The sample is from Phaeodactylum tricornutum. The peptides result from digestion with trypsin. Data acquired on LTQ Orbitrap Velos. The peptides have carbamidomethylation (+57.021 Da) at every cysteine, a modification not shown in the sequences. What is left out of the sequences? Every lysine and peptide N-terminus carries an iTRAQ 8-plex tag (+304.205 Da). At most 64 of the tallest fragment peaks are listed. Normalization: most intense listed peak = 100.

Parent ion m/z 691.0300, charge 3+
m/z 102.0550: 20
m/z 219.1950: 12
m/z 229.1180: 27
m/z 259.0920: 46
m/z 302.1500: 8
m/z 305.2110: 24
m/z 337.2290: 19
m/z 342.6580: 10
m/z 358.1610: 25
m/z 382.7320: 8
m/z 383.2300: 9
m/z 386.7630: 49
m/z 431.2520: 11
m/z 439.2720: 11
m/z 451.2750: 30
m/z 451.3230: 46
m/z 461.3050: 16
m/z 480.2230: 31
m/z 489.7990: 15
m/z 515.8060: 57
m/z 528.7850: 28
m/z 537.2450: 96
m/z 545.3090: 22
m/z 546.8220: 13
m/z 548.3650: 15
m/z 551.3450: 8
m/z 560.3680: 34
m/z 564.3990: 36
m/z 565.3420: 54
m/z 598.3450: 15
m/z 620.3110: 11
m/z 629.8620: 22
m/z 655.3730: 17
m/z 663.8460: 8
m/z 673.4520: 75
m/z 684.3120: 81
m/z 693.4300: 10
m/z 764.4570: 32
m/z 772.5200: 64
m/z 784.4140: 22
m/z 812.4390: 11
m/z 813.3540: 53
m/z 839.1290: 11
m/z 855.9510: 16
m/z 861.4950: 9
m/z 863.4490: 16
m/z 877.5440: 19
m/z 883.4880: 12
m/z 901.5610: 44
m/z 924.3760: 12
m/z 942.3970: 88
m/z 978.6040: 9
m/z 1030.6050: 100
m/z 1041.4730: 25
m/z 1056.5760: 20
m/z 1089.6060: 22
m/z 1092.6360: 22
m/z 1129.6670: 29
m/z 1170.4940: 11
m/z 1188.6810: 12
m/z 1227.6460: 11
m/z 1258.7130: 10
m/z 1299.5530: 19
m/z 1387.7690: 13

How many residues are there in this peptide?
It has 16 residues.

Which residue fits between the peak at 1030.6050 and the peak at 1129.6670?
With a residue mass of 99.0684, valine (V) matches the gap of 99.0620.

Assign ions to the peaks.
immonium E (102.0550), int VQ(+0.98) (229.1180), int Q(+0.98)E (259.0920), intact tag (305.2110), y6++ (342.6580), int VQ(+0.98)E (358.1610), y4 (480.2230), y5 (537.2450), b3 (560.3680), y6-CH4SO (620.3110), b4 (673.4520), y6 (684.3120), b5 (772.5200), y7 (813.3540), b6 (901.5610), y8-H2O (924.3760), y8 (942.3970), b7 (1030.6050), y9 (1041.4730), b8 (1129.6670), y10 (1170.4940), b9 (1258.7130), y11 (1299.5530), b10 (1387.7690)

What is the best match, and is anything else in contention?
ALALVQ(+0.98)EVEEFGGM(+15.99)TR
Chance of being right: 99%